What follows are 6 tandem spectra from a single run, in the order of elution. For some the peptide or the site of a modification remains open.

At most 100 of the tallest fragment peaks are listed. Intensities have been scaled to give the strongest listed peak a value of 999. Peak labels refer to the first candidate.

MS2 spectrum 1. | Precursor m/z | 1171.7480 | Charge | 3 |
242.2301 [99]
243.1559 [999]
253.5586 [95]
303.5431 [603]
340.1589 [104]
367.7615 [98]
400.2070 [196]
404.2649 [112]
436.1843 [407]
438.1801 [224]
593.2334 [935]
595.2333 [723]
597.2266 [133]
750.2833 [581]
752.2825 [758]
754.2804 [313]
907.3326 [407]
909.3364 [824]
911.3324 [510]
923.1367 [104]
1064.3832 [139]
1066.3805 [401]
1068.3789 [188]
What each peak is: none
Ranking: no confident match

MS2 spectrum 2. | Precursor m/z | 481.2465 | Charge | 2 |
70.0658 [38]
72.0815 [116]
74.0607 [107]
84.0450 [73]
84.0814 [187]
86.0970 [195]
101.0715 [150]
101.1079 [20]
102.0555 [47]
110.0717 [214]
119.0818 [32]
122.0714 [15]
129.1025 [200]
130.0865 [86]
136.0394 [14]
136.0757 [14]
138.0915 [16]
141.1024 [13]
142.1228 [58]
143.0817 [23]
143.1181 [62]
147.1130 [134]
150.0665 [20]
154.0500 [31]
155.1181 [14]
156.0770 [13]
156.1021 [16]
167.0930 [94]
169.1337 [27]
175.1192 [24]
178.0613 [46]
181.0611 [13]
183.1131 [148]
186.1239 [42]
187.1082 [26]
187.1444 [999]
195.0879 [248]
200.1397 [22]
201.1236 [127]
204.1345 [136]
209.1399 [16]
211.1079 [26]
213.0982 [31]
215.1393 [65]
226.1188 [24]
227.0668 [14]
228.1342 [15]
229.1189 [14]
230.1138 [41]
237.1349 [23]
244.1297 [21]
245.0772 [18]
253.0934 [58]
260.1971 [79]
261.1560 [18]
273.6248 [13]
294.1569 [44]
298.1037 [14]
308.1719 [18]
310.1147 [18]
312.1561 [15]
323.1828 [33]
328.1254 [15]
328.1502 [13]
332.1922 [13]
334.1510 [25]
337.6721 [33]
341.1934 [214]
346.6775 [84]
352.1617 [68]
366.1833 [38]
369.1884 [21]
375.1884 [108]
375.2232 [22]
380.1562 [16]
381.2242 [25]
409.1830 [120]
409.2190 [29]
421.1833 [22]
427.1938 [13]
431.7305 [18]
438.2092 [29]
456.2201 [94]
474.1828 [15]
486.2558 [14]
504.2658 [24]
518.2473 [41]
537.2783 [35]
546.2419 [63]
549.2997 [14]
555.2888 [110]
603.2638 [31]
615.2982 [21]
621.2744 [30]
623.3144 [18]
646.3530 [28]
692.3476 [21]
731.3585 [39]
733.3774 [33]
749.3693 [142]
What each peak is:
y1	147.1130
y2	260.1971
y3	375.2232
y4	504.2658
y6	733.3774
b2	229.1189
y1-H2O	129.1025
y1-NH3	130.0865
y4-H2O	486.2558
y5-NH3	615.2982
b2-H2O	211.1079
b3-H2O	312.1561
a1	102.0555
a2	201.1236
immonium V	72.0815
immonium T	74.0607
immonium E-H2O	84.0450
immonium K-NH3	84.0814
immonium L/I	86.0970
immonium Q	101.0715
immonium K	101.1079
Ranking:
* EVTQEDLK (prob. 85%)
Mods: none; Intensity explained: 27%

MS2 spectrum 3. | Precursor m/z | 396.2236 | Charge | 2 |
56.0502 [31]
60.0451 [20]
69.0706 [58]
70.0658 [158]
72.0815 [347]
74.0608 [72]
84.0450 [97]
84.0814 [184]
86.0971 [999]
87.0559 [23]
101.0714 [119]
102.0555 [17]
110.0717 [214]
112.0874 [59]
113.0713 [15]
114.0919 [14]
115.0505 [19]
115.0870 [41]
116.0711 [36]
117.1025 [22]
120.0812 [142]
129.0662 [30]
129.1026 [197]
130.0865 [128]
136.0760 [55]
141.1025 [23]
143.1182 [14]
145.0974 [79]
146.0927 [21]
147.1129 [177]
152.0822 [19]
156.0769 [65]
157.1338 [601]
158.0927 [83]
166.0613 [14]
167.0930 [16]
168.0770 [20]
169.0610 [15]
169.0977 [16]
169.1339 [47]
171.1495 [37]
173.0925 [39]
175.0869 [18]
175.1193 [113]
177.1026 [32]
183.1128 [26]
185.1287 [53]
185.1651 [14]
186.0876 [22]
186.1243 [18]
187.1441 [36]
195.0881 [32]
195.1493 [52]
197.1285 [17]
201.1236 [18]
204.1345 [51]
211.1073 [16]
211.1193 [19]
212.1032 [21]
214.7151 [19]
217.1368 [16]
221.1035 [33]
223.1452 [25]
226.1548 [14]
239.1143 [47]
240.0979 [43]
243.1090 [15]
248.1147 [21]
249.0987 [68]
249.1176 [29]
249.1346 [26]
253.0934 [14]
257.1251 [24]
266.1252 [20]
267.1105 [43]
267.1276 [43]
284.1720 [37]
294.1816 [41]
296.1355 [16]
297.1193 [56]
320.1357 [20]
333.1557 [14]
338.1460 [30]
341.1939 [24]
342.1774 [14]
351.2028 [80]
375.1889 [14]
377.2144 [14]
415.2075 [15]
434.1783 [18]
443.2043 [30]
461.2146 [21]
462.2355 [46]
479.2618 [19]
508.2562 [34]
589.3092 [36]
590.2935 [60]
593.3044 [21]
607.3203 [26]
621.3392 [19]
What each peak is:
y1	147.1129
y2	294.1816
y3	351.2028
y4	479.2618
y5	607.3203
b2	185.1287
y1-H2O	129.1026
y1-NH3	130.0865
y4-NH3	462.2355
y5-NH3	590.2935
a2	157.1338
int QGF	333.1557
int QQGF	461.2146
immonium Q-NH3	84.0450
immonium K-NH3	84.0814
immonium L/I	86.0971
immonium Q	101.0714
immonium F	120.0812
Ranking:
* AIQQGFK (prob. 85%)
Mods: none; Intensity explained: 49%

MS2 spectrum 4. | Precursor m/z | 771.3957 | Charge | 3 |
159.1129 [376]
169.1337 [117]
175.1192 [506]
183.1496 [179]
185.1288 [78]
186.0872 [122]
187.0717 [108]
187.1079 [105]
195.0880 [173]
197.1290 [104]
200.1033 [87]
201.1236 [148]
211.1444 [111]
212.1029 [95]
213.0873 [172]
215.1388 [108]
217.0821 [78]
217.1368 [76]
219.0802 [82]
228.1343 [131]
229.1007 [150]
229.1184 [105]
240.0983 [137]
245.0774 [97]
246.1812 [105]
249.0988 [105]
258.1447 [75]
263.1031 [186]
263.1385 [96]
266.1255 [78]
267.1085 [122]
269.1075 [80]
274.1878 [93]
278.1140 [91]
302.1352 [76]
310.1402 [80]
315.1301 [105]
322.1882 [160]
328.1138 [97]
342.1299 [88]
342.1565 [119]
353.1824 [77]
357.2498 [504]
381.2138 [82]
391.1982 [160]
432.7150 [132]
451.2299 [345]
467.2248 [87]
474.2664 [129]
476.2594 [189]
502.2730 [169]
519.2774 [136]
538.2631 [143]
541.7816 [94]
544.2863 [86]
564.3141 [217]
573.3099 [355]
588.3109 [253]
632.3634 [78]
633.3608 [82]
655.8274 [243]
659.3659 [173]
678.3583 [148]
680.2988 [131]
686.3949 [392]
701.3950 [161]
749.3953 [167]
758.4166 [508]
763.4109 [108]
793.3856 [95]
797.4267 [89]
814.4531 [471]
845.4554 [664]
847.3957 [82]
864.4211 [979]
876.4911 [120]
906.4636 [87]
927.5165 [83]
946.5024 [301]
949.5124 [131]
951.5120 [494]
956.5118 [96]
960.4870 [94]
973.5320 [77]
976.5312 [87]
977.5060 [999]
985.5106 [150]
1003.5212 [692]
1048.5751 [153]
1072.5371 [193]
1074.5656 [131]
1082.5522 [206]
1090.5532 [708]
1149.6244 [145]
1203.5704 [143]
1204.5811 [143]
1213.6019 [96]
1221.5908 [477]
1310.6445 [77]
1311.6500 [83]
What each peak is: none
Ranking: unidentified
Some peaks fit a peptide that may have been co-isolated: LAHEINADLIMSGTSGLNAVER, 3+, precursor 771.06. Ions: y1 175.1192, b2 185.1288, b3 322.1882, b4 451.2299, y4 474.2664, b5 564.3141, y5 588.3109, b6 678.3583, y6 701.3950, b7 749.3953, y7 758.4166, b8 864.4211, b9 977.5060, y10 1003.5212, y11 1090.5532, y12 1221.5908

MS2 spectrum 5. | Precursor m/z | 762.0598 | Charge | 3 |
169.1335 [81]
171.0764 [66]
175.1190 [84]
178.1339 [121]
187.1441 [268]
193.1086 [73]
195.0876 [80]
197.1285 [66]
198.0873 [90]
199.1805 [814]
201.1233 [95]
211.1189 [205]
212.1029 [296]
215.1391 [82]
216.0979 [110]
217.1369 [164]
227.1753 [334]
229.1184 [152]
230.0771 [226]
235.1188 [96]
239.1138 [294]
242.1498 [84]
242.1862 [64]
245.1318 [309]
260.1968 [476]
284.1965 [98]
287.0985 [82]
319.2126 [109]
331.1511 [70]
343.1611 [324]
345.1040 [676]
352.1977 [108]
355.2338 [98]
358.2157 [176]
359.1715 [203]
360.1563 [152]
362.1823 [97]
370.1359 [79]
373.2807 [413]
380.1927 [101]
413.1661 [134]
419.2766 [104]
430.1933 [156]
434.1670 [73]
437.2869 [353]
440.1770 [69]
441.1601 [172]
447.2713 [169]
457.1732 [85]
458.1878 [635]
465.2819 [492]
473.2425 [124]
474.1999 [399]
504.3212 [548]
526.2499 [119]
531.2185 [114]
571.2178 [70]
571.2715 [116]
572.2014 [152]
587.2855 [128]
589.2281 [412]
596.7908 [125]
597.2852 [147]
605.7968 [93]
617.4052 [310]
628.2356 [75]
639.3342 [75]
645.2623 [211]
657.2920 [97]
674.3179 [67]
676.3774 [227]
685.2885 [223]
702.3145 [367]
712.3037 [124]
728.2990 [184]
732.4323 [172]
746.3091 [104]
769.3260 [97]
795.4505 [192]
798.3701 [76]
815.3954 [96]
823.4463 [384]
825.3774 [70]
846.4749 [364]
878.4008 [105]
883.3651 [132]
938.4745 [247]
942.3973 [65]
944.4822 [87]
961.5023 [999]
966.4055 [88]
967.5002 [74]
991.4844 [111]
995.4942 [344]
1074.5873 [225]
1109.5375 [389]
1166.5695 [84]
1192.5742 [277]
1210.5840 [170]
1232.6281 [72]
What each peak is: none
Ranking: no confident match

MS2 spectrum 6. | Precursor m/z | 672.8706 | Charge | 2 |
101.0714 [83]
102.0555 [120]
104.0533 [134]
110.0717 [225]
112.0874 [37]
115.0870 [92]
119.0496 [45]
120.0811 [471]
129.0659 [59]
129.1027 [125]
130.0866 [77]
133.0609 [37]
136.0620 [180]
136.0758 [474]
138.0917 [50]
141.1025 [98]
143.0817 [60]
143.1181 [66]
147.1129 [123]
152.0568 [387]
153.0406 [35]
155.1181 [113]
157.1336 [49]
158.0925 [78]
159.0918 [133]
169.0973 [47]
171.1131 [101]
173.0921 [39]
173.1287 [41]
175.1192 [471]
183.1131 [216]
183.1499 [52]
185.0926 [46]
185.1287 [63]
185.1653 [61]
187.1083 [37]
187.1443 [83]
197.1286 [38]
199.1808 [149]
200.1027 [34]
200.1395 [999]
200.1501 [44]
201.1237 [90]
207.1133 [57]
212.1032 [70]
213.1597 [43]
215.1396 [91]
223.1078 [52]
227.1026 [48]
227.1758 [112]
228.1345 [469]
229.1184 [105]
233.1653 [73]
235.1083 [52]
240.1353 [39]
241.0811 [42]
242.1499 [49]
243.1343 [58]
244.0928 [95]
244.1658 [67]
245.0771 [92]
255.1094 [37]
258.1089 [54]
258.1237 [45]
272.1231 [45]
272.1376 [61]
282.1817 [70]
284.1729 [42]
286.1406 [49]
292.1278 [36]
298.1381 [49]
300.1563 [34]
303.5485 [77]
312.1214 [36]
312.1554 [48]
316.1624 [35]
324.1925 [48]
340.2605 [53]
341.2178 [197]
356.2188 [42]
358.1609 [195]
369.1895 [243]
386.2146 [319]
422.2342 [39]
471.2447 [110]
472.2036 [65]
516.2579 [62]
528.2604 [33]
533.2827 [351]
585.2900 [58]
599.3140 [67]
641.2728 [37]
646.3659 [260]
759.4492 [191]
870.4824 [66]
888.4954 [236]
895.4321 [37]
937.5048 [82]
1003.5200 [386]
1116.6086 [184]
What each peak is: none
Ranking: no peptide assigned

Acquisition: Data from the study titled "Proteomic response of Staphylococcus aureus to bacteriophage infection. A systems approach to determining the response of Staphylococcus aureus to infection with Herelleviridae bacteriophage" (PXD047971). In terms of species, the sample is from Staphylococcus aureus. The study asks how a phage-resistant clinical Staphylococcus aureus strain of sequence type 239 responds to infection with a Herelleviridae phage. Exponential cultures were either infected with phage vB_SauM-515A1 at MOI 10 or left uninfected for 30 min, in three biological replicates, and analysed by proteomics alongside transcriptomics. Sample conditions: strain: SA191REV (sequence type 239); material: cells; medium: LB. Proteins were cut into peptides with trypsin. MS used: Q Exactive HF.